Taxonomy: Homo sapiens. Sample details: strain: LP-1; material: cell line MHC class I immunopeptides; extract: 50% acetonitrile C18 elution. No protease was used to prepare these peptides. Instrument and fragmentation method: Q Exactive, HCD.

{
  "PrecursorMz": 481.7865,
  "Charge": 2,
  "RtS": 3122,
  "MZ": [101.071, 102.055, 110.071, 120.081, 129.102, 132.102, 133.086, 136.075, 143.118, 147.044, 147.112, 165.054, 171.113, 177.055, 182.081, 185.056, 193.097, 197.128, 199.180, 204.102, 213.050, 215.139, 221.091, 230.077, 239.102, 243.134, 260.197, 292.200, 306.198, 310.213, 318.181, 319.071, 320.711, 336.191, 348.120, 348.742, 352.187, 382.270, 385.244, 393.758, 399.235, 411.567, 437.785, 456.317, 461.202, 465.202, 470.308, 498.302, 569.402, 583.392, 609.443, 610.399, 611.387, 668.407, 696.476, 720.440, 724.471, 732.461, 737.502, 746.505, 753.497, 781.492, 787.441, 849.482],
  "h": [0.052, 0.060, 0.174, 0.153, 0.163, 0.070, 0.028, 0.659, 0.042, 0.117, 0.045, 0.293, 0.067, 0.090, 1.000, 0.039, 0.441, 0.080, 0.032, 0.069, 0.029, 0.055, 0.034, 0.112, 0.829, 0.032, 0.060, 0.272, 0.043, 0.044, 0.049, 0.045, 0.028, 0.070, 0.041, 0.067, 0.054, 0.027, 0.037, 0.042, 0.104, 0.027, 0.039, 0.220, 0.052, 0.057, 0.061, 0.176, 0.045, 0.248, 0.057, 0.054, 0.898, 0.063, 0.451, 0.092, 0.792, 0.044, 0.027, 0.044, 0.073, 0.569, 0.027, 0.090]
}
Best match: LERVIIGY [0.99]
PTMs: none; Formula: C45H75N11O12; Calculated mass: 961.5597 Da; Precursor mass error: -1.3 ppm; Backbone bonds with an ion: 7 of 7; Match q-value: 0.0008; Source protein: TELO2-interacting protein 2 (TTI2, Q6NXR4); Protein positions: 384-391; Species: Homo sapiens; Observed mass: 961.558 Da
Labelled peaks: 182.08 y1; 239.10 y2; 352.19 y3; 720.44 y6; 849.48 y7; 243.13 b2; 399.24 b3; 498.30 b4; 611.39 b5; 306.20 b5²⁺; 724.47 b6; 781.49 b7; 221.09 y2-H2O; 215.14 a2; 470.31 a4; 583.39 a5; 696.48 a6; 753.50 a7; 143.12 int. IG-CO; 171.11 int. IG; 102.06 immonium E; 136.08 immonium Y